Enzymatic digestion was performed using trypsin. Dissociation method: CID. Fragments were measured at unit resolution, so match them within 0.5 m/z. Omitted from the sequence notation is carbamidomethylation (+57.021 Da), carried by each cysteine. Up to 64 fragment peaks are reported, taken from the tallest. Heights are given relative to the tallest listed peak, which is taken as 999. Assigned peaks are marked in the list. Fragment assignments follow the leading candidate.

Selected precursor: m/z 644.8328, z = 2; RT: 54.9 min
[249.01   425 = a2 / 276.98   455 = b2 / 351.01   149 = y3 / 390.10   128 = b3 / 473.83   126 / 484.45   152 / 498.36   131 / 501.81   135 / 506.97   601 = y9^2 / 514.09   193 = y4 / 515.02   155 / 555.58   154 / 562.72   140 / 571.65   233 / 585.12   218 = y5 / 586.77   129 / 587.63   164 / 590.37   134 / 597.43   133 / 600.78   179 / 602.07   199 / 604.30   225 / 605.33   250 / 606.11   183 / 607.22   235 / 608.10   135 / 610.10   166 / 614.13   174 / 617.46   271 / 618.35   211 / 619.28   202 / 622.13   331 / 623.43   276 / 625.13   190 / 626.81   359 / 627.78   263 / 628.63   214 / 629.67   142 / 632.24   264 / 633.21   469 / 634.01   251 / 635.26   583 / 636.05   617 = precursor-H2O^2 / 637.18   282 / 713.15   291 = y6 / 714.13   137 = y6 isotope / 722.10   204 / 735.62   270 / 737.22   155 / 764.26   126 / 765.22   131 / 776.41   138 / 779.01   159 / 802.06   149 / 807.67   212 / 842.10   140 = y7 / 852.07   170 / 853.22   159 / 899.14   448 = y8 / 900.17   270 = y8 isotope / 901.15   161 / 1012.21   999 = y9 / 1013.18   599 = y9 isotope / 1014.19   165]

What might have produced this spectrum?
YLLGEQAYFGK
Estimated probability: 99%
Runners-up: none close